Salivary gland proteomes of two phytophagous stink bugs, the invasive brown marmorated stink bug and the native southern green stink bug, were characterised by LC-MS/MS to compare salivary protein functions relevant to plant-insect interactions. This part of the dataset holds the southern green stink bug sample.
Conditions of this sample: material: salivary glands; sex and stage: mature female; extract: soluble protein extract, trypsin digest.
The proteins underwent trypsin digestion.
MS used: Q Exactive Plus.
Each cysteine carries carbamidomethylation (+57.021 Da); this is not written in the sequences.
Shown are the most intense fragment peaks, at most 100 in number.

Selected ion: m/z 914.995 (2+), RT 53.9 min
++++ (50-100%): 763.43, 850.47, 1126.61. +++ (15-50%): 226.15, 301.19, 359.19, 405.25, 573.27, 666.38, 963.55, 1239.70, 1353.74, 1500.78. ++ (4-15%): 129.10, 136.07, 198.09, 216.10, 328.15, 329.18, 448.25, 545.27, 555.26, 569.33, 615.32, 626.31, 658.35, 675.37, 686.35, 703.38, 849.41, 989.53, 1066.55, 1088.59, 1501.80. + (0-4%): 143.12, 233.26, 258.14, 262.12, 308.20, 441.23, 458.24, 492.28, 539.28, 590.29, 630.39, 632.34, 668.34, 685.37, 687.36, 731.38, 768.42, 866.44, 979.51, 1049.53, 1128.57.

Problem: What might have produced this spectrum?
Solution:
  ASGLFNLYISPPPLPKD (99%)

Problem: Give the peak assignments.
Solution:
136.07  imm Y
198.09  b3-H2O
216.10  b3
226.15  PK internal
258.14  SGL internal
262.12  FN internal
301.19  a4
308.20  PPL internal
329.18  b4
359.19  y3
458.24  b5-H2O
569.33  y5
573.27  b6-NH3
590.29  b6
630.39  PPPLPK internal
666.38  y6
685.37  b7-H2O
686.35  b7-NH3
703.38  b7
763.43  y7
849.41  b8-NH3
850.47  y8
866.44  b8
963.55  y9
979.51  b9
1049.53  b10-NH3
1066.55  b10
1126.61  y10
1239.70  y11
1353.74  y12

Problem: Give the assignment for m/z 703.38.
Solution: Identity of m/z 703.38: b7 - the first 7 residues (ASGLFNL), charge 1+.